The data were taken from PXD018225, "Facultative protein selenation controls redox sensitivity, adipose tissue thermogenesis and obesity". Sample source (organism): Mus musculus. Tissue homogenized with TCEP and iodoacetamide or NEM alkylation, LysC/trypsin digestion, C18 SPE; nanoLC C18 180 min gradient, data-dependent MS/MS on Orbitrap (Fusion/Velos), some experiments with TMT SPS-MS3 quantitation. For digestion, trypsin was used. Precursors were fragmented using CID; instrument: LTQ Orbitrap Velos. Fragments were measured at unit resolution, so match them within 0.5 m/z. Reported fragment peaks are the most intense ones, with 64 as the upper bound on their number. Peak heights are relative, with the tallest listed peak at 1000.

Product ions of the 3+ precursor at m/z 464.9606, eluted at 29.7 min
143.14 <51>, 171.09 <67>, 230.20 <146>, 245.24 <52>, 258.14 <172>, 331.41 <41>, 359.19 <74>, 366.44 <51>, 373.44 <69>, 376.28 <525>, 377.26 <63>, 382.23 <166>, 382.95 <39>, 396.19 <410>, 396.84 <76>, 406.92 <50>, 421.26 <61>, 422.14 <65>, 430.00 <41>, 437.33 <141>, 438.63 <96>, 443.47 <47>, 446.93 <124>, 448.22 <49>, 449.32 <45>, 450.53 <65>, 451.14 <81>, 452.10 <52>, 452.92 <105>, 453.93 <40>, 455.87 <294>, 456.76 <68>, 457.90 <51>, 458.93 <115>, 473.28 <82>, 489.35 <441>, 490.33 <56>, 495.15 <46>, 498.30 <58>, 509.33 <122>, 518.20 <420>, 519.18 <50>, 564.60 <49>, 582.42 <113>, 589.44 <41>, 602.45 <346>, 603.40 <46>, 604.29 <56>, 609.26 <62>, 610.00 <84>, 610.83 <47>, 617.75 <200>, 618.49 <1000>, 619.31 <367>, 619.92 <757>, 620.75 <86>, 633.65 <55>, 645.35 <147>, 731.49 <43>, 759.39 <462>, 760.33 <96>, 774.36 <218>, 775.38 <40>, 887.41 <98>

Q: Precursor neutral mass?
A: It comes to 1391.860 Da, via (m/z − 1.00728) × 3.

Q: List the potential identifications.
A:
  (+229.16)-ERFELLK(+229.16) [99%]

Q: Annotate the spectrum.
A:
m/z 376.28: y1+
m/z 489.35: y2+
m/z 518.20: y6++
m/z 396.19: b4++
m/z 602.45: y3+
m/z 258.14: b2++
m/z 645.35: b3-NH3+
m/z 458.93: precursor-H2O+++
m/z 452.92: b5++
m/z 359.19: b1+
m/z 377.26: y1+ 13C
m/z 498.30: b2-NH3+
m/z 490.33: y2+ 13C
m/z 366.44: y4++
m/z 603.40: y3+ 13C
m/z 731.49: y4+

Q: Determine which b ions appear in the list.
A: b1, b2, b4 and b5.

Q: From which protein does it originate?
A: RNA-binding protein 28 (Rbm28, Q8CGC6), residues 457 to 463.

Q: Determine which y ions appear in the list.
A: y1, y2, y3, y4 and y6.